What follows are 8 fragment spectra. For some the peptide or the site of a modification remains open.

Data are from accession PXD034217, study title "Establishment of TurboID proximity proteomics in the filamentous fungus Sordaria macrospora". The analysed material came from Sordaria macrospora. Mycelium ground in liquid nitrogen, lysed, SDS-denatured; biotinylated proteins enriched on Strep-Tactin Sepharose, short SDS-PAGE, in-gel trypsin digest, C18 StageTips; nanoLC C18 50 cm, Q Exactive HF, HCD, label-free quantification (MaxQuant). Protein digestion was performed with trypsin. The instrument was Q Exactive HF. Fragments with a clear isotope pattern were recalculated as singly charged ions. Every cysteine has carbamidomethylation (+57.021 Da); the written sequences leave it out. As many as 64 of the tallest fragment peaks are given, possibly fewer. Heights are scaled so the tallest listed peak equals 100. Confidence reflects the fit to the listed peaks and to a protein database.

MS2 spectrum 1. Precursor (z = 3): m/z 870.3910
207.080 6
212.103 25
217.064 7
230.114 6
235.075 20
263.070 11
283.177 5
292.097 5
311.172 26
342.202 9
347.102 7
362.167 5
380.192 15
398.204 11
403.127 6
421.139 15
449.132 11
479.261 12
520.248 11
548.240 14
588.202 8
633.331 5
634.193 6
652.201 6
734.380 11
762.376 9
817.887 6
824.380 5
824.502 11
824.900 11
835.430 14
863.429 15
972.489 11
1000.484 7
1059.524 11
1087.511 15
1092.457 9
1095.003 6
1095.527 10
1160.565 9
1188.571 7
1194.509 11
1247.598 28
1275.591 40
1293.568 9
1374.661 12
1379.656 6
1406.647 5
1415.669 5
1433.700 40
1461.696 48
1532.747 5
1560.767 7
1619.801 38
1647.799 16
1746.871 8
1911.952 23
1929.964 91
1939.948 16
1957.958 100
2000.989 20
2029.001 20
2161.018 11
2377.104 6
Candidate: no reliable match
Observed mass: 2608.151 Da

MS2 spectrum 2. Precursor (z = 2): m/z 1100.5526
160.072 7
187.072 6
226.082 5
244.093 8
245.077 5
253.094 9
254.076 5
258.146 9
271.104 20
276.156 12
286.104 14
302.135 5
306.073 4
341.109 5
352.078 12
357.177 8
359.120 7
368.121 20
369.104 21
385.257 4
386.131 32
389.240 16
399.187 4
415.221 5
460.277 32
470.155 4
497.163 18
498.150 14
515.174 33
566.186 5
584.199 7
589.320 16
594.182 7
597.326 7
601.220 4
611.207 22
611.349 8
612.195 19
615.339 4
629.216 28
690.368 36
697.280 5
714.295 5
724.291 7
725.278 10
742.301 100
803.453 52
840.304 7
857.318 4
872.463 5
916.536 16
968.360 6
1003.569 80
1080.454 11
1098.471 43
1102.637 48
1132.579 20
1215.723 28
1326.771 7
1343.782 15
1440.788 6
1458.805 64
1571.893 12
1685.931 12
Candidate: unidentified
Observed mass: 2199.091 Da

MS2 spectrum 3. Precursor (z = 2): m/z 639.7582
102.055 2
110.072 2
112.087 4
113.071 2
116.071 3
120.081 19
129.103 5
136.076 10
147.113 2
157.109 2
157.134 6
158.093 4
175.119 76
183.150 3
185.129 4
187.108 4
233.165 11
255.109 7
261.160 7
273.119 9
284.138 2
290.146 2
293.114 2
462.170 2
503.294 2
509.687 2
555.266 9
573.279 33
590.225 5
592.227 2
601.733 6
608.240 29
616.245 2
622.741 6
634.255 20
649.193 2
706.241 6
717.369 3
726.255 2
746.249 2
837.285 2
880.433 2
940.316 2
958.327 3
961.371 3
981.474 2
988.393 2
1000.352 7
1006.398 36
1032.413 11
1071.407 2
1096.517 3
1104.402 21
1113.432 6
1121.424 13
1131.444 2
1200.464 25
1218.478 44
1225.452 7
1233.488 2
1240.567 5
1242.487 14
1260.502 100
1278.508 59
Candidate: FLYEDPWDR + a calcium ion in place of two protons (+37.947 Da) (site open) (fairly high)
Observed mass: 1277.502 Da
Marked peaks: 175.119: y1 +R | 290.146: y2 +D | 573.279: y4 +PW | 726.255: y5 +D(+37.95) | 509.687: y7^2 +YE | 1131.444: y8 +L | 261.160: b2 +FL | 706.241: b5 +YED(+37.95) | 1104.402: b8 +PWD | 157.109: y1-H2O | 158.093: y1-NH3 | 273.119: y2-NH3 | 555.266: y4-H2O | 837.285: y6-H2O | 1000.352: y7-H2O | 1113.432: y8-H2O | 233.165: a2 | 1278.508: parent | 102.055: E immonium | 112.087: R-NH3 immonium | 120.081: F immonium | 136.076: Y immonium

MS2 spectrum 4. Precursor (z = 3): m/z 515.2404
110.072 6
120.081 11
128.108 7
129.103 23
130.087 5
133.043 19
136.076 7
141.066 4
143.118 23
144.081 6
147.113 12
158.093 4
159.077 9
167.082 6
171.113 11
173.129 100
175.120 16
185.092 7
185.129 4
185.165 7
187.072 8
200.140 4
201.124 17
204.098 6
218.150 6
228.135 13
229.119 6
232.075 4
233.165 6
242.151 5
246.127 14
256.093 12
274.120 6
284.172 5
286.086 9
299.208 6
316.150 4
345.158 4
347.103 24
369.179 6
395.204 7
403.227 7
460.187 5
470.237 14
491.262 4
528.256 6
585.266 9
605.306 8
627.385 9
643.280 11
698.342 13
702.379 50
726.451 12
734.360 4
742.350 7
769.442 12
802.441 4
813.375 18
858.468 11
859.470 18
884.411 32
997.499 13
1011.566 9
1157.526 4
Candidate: SIDACLADLDGT(+27.99)HK (fairly high)
Modifications: formylation on T12 | Molecular formula: C63H102N18O25S | Observed mass: 1542.699 Da
Marked peaks: 147.113: y1 +K | 284.172: y2 +H | 470.237: y4 +GT(+27.99) | 585.266: y5 +D | 698.342: y6 +L | 813.375: y7 +D | 884.411: y8 +A | 997.499: y9 +L | 1157.526: y10 +C | 201.124: b2 +SI | 316.150: b3 +D | 129.103: y1-H2O | 130.087: y1-NH3 | 395.204: y3-H2O | 369.179: b4-H2O | 173.129: a2 | 345.158: int(ACL) | 347.103: int(DAC) | 460.187: int(IDAC) | 110.072: H immonium | 133.043: C(cam) immonium

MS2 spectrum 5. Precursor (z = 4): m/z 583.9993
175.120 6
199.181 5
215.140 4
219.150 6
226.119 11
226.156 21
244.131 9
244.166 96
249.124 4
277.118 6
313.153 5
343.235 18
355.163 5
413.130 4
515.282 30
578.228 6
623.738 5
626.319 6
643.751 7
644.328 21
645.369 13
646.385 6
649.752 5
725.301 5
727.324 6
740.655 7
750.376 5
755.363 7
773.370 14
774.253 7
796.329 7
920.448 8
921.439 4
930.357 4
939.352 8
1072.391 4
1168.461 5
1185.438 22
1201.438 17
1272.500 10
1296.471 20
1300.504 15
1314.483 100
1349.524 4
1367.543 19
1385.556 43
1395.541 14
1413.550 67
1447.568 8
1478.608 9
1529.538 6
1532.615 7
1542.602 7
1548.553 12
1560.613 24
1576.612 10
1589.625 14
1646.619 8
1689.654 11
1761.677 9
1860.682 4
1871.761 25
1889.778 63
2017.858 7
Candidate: ASDKPADQY(+79.97)EEVFEEGDVPK (medium); or AS(+79.97)DKPADQYEEVFEEGDVPK (very low)
Observed mass: 2331.968 Da
Marked peaks, taking the likeliest candidate: 244.166: y2 +PK | 343.235: y3 +V | 515.282: y5 +GD | 644.328: y6 +E | 773.370: y7 +E | 920.448: y8 +F | 1185.438: b10 | 1314.483: b11 +E | 1413.550: b12 +V | 1560.613: b13 +F | 1689.654: b14 +E | 226.156: y2-H2O | 626.319: y6-H2O | 755.363: y7-H2O | 1296.471: b11-H2O | 1395.541: b12-H2O | 1542.602: b13-H2O | 1385.556: a12 | 244.131: int(DK) | 249.124: int(FE-CO) | 277.118: int(FE)

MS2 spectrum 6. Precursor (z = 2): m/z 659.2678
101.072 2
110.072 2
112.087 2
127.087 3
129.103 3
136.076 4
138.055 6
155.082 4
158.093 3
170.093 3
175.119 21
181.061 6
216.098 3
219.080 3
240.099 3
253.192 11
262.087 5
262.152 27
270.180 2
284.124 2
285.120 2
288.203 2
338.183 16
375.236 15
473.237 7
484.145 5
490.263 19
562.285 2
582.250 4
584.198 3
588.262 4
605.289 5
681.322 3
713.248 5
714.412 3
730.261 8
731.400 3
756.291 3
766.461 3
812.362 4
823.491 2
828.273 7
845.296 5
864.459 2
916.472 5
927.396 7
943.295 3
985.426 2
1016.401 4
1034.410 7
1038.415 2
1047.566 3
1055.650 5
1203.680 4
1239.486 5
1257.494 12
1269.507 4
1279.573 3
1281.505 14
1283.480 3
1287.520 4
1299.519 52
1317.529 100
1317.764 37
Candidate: GPEYVEDDSIR, carrying a calcium ion in place of two protons (+37.947 Da) at an undetermined site (fairly high)
Observed mass: 1316.521 Da
Marked peaks: 175.119: y1 +R | 288.203: y2 +I | 375.236: y3 +S | 490.263: y4 +D | 605.289: y5 +D | 1034.410: y8 +YVE(+37.95) | 155.082: b2 +GP | 284.124: b3 +E | 713.248: b6 +YVE(+37.95) | 828.273: b7 +D | 943.295: b8 +D | 158.093: y1-NH3 | 473.237: y4-NH3 | 588.262: y5-NH3 | 1016.401: y8-H2O | 127.087: a2 | 1317.529: parent | 112.087: R-NH3 immonium | 136.076: Y immonium

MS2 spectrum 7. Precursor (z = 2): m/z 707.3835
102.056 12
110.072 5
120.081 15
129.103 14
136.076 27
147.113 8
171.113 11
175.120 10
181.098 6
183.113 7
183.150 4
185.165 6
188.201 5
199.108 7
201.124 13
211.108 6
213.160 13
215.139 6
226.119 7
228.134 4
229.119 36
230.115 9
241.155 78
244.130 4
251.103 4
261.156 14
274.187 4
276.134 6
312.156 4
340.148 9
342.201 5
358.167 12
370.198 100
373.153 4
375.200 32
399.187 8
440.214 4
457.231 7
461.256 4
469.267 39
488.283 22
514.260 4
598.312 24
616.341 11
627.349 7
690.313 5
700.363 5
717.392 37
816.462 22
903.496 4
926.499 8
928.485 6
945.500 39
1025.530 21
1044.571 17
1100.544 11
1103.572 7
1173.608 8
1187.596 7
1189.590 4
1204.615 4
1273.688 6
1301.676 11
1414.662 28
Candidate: (+27.99)-IVEVEVTQLNNK (fairly high)
Modifications: formylation on the N-terminus | Molecular formula: C61H104N16O22 | Observed mass: 1412.752 Da
Marked peaks: 147.113: y1 +K | 261.156: y2 +N | 375.200: y3 +N | 488.283: y4 +L | 616.341: y5 +Q | 717.392: y6 +T | 816.462: y7 +V | 945.500: y8 +E | 1044.571: y9 +V | 1173.608: y10 +E | 241.155: b2 +(+27.99)-IV | 370.198: b3 +E | 469.267: b4 +V | 598.312: b5 +E | 129.103: y1-H2O | 244.130: y2-NH3 | 700.363: y6-NH3 | 928.485: y8-NH3 | 213.160: a2 | 342.201: a3 | 183.113: int(VT-H2O) | 201.124: int(VT) | 211.108: int(VE-H2O) | 228.134: int(LN) | 229.119: int(VE) | 230.115: int(TQ) | 457.231: int(VEVE) | 102.056: E immonium

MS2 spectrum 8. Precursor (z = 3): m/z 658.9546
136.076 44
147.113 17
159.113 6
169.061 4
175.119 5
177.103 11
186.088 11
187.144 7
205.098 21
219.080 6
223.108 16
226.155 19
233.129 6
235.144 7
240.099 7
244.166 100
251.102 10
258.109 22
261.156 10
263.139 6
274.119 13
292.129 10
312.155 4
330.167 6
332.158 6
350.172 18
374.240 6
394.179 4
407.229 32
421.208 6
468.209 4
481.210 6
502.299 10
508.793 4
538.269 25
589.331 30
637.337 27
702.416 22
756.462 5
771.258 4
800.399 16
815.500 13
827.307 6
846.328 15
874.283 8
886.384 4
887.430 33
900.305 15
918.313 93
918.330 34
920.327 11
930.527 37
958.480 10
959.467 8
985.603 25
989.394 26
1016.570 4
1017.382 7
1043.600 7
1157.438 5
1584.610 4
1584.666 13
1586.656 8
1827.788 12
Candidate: FGSVTECDVASYVMYPK with a sodium ion in place of a proton (+21.982 Da); the site is not settled (fairly high)
Observed mass: 1973.842 Da
Marked peaks: 147.113: y1 +K | 244.166: y2 +P | 407.229: y3 +Y | 538.269: y4 +M | 637.337: y5 +V | 800.399: y6 +Y | 887.430: y7 +S | 958.480: y8 +A | 1584.666: y13 | 1827.788: y16 +GSV | 205.098: b2 +FG | 292.129: b3 +S | 918.330: b8 | 1017.382: b9 +V | 226.155: y2-H2O | 274.119: b3-H2O | 900.305: b8-H2O | 177.103: a2 | 989.394: a9 | 223.108: int(SY-CO) | 235.144: int(YV-CO) | 251.102: int(SY) | 263.139: int(YV) | 332.158: int(SYV-H2O) | 350.172: int(SYV) | 394.179: int(YVM) | 421.208: int(VASY) | 481.210: int(SYVM) | 136.076: Y immonium